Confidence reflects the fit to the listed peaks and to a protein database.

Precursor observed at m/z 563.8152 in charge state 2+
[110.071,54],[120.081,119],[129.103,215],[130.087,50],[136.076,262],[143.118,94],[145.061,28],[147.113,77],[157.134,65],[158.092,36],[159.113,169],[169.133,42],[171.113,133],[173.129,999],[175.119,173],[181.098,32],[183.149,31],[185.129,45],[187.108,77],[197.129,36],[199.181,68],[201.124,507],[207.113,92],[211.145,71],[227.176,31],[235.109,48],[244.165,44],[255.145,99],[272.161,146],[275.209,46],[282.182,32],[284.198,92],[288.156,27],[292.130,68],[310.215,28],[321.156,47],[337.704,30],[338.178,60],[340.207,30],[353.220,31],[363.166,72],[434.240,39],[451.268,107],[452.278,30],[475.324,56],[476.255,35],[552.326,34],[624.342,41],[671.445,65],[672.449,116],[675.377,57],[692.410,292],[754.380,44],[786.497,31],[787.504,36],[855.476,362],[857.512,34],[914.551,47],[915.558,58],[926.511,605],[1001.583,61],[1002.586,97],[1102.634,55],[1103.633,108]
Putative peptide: SLAYQILYR - tentative / SLAYQIIYR - tentative
Neutral mass: 1125.616 Da
Assigned peaks under the best match: 136.076: immonium Y, 157.134: int LA-CO, 158.092: y1-NH3, 173.129: a2, 175.119: y1, 185.129: int LA, 199.181: int IL-CO, 201.124: b2, 207.113: int AY-CO, 227.176: int IL, 235.109: int AY, 244.165: a3, 272.161: b3, 292.130: int YQ, 321.156: y2-NH3, 363.166: int AYQ, 434.240: y3-NH3, 451.268: y3, 675.377: y5-NH3, 692.410: y5, 855.476: y6, 926.511: y7

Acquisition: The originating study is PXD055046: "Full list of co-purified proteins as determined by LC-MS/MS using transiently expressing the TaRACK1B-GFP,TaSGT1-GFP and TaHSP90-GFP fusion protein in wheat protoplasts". Source organism: Triticum aestivum. Sample details: material: protoplasts; genotype: transient expression of TaSGT1-GFP; treatment: bait TaSGT1-GFP; time: 16 h after transfection; extract: immunoprecipitation eluate. Peptides were generated by digestion with trypsin. The spectra were recorded with HCD fragmentation.